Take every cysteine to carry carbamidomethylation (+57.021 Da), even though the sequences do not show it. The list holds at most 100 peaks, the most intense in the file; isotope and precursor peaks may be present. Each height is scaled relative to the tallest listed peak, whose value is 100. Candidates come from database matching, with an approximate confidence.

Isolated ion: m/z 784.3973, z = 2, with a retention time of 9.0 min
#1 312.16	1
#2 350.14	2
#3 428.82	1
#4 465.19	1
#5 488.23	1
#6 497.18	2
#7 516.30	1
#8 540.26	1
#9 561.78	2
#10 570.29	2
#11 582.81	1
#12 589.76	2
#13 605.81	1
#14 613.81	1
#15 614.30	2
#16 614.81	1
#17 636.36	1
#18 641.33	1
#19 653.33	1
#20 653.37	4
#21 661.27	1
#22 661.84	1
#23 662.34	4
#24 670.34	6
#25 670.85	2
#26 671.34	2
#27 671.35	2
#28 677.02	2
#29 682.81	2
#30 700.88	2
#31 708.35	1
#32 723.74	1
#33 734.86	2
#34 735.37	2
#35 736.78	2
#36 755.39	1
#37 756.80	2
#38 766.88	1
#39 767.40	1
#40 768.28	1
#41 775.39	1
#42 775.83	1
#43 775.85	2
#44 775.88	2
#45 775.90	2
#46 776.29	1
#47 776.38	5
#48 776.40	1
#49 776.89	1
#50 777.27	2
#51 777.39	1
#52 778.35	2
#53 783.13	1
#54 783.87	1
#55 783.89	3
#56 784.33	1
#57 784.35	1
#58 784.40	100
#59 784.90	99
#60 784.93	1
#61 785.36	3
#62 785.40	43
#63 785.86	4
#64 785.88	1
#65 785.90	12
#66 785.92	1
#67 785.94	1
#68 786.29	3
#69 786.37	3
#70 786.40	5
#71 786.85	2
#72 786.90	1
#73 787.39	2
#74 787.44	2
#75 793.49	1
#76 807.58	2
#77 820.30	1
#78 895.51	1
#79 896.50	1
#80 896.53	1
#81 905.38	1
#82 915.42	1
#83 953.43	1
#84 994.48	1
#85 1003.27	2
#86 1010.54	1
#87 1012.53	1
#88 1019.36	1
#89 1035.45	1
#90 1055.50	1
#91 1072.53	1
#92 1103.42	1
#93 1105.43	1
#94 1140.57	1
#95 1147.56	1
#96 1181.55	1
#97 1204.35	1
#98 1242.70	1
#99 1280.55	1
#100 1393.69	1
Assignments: 516.30 y(4) | 653.37 y(5) | 767.40 y(6) | 895.51 y(7) | 1010.54 y(8) | 570.29 y(9)++ | 613.81 y(10)++ | 670.34 y(11)++ | 734.86 y(12)++ | 915.42 b(8) | 1181.55 b(10) | 1393.69 b(12) | 561.78 y(9)-NH3++ | 661.84 y(11)-NH3++ | 540.26 b(5)-H2O | 1035.45 b(9)-NH3 | 775.39 p-H2O++ | 775.90 p-NH3++ | 784.40 p++ | 670.85 y(11)++ M+1 | 671.35 y(11)++ M+2 | 735.37 y(12)++ M+1 | 775.88 p-H2O++ M+1 | 776.40 p-NH3++ M+1 | 784.90 p++ M+1 | 785.40 p++ M+2 | 785.90 p++ M+3
Possible sequences: {"VELSEDKNHEVLR": "confident"}
Formula: C66H110N20O24 | Error: -12.8 ppm | Share of listed intensity explained: 72% | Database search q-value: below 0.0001 | Precursor neutral mass: 1566.780 Da

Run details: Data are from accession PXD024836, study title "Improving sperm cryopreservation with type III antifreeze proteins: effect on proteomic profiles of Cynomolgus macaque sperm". The protein sample was treated with trypsin for digestion. Recorded on timsTOF Pro.